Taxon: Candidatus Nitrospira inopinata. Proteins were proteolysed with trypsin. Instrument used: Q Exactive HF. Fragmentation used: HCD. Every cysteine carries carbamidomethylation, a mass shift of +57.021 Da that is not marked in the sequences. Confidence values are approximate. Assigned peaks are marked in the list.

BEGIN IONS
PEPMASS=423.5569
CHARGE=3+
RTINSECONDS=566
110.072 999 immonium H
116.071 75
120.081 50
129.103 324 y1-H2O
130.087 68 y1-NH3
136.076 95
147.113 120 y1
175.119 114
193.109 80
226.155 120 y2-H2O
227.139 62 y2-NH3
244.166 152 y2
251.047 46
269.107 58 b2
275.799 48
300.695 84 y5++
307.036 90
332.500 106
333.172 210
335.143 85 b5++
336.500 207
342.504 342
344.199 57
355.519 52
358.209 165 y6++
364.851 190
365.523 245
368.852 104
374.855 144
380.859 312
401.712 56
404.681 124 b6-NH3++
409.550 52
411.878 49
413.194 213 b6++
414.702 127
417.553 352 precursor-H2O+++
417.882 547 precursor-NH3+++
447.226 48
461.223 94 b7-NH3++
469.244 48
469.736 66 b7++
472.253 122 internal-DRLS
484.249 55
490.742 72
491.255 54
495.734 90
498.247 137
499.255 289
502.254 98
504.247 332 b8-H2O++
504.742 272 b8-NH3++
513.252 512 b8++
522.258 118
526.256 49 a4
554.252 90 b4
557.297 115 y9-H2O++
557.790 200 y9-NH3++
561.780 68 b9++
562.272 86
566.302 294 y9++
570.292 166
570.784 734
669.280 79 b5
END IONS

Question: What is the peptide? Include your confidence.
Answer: HMREDRLSPK, probability 99%

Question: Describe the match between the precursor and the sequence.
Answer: The computed m/z is 423.5558; the error is therefore +2.6 ppm.

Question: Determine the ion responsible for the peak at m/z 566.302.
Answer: The ion at m/z 566.302 is y9++, corresponding to the last 9 residues (MREDRLSPK), charge 2+.

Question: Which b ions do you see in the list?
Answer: b2, b4, b5, b6, b7, b8 and b9.

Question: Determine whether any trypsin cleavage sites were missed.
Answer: missed=2; after R3 and R6.